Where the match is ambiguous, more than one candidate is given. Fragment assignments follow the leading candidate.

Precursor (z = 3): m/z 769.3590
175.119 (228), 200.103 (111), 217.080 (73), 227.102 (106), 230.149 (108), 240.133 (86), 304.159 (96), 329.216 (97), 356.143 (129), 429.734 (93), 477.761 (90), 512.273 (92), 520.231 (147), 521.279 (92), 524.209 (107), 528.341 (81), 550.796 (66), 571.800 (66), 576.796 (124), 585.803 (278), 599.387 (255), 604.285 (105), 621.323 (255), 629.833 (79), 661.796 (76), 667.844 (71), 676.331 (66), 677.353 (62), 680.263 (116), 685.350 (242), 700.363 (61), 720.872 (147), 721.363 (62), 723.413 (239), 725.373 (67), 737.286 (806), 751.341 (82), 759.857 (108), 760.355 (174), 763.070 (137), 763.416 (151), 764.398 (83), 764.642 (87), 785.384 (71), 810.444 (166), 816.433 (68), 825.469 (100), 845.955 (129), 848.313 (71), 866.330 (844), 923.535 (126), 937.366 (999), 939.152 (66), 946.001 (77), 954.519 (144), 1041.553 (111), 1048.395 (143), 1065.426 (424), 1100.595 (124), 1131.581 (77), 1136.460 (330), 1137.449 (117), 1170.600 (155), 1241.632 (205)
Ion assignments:
y1 175.119
int(AQ) 200.103
int(ES) 217.080
int(PE) 227.102
b2 230.149
int(AAP) 240.133
y2 304.159
b3 329.216
int(PEE) 356.143
b9(2+) 477.761
b10-H2O(2+) 512.273
y4 520.231
b10(2+) 521.279
y9-H2O(2+) 524.209
b5 528.341
b11-H2O(2+) 576.796
b11(2+) 585.803
b6 599.387
b12(2+) 621.323
y5 680.263
b13(2+) 685.350
b14(2+) 720.872
b14(2+)+i 721.363
y6 737.286
b15(2+) 785.384
b8 825.469
y7-H2O 848.313
y7 866.330
y8 937.366
b9 954.519
b10 1041.553
y9-NH3 1048.395
y9 1065.426
y10 1136.460
y10+i 1137.449
b11 1170.600
b12 1241.632
Putative IDs:
- TKVKAAPEESEAQAEGC(cam)SEER | 0.99
Modifications: carbamidomethylation on C17
Chemical formula: C92H152N28O39S
Organism: Mus musculus
Precursor neutral mass: 2305.055 Da

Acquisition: The sample was prepared from Mus musculus. Sample conditions: strain: E14TG2a embryonic stem cells; material: nuclear extract; genotype: 3xHA-E2F6 expressing; treatment: anti-HA immunoprecipitation. Spectra were acquired on Q Exactive Plus.